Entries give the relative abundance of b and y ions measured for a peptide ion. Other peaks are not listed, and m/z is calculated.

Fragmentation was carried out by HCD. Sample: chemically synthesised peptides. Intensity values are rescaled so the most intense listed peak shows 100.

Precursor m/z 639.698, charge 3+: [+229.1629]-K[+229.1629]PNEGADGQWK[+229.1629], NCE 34
BEGIN PEAKS
(281.681 1) = y2++
(294.218 29) = b1++
(342.744 1) = b2++
(376.276 33) = y1
(399.766 9) = b3++
(464.287 28) = b4++
(492.798 18) = b5++
(528.316 15) = b6++
(562.355 39) = y2
(585.830 100) = b7++
(587.428 32) = b1
(614.340 16) = b8++
(665.833 9) = y10++
(678.370 32) = b9++
(690.414 5) = y3
(747.435 46) = y4
(771.409 5) = b10++
(798.524 2) = b3
(862.462 11) = y5
(927.566 2) = b4
(933.499 3) = y6
(984.588 1) = b5
(990.521 10) = y7
(1055.625 2) = b6
(1119.563 2) = y8
(1170.652 4) = b7
(1227.673 2) = b8
(1233.606 1) = y9
(1330.659 14) = y10
(1355.732 2) = b9
END PEAKS

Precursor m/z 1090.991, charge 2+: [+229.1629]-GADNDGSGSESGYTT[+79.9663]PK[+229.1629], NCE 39
BEGIN PEAKS
(287.192 5) = b1
(358.229 6) = b2
(376.276 15) = y1
(473.256 30) = b3
(473.328 100) = y2
(587.299 6) = b4
(702.326 40) = b5
(759.347 5) = b6
(846.379 4) = b7
(903.401 4) = b8
(990.433 4) = b9
(1119.475 8) = b10
(1263.529 7) = b12
(1426.592 4) = b13
END PEAKS

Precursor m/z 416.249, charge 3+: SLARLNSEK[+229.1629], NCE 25
BEGIN PEAKS
(201.123 10) = b2
(296.679 1) = y3++
(376.276 24) = y1
(410.242 2) = y5++
(428.262 1) = b4
(488.293 3) = y6++
(505.318 5) = y2
(523.811 100) = y7++
(541.346 1) = b5
(580.353 5) = y8++
(592.350 4) = y3
(655.389 3) = b6
(706.393 1) = y4
(742.421 1) = b7
END PEAKS